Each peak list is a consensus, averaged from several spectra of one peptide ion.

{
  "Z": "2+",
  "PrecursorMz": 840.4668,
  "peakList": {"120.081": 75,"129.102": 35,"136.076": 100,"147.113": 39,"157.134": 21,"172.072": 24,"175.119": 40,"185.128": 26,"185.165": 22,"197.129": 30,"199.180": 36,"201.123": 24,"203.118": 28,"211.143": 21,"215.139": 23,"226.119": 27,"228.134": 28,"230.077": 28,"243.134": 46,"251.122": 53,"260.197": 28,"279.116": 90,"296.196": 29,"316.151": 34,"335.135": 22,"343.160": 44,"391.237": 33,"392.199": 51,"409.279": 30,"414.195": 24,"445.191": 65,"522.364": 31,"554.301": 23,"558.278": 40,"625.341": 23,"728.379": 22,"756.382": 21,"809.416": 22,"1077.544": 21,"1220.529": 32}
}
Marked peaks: 279.116 is b2, 392.199 is b3, 335.135 is y3-H2O, 251.122 is a2, 296.196 is PVV internal, 409.279 is PVVL internal, 522.364 is PVVLL internal, 120.081 is immonium F, 136.076 is immonium Y
Best candidate: FMLVMAPVVLLINGY - 60%

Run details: The sample under study is from Escherichia coli. The fragmentation method was HCD.